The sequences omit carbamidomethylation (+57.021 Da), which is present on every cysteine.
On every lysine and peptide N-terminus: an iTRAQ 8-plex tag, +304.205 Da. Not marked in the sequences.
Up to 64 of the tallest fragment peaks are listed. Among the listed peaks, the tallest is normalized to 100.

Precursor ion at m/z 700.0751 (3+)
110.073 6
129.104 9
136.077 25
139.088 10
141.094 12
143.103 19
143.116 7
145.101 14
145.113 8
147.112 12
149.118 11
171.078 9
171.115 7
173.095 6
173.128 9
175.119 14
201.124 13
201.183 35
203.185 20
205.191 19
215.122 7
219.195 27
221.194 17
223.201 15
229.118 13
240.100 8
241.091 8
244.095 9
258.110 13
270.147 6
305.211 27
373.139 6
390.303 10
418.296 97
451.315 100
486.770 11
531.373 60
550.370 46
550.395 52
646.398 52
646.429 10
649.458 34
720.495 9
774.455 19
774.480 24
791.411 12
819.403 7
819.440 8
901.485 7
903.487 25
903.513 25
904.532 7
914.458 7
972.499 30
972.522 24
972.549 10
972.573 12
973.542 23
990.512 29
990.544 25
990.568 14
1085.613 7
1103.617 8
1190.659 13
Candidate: ILDQESLSSTAVVK (99%)
PTMs: only the fixed ones; Chemical formula: C78[13C]14H160N22[15N]2O30; Precursor error: -5.1 ppm; Share of listed intensity explained: 51%; Protein match: PH domain-containing protein (AFAP1L2, A0ABI7W395); Protein's organism: Felis catus; Observed mass: 2097.203 Da
Assigned peaks: {"451.315": "y1", "550.395": "y2", "649.458": "y3", "720.495": "y4", "418.296": "b1", "531.373": "b2", "646.398": "b3", "774.455": "b4", "903.513": "b5", "990.544": "b6", "1103.617": "b7", "1190.659": "b8", "972.522": "b6-H2O", "1085.613": "b7-H2O", "390.303": "a1", "173.128": "internal SL-CO", "201.124": "internal SL", "229.118": "internal LD", "240.100": "internal QE-H2O", "244.095": "internal DQ", "258.110": "internal QE", "305.211": "cleaved tag"}

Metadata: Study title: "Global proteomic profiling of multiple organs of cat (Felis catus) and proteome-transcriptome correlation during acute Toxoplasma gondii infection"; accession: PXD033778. Source organism: Felis catus. Sample conditions: time: 7 days post-infection. The protease here was trypsin. Analysis was carried out on TripleTOF 5600.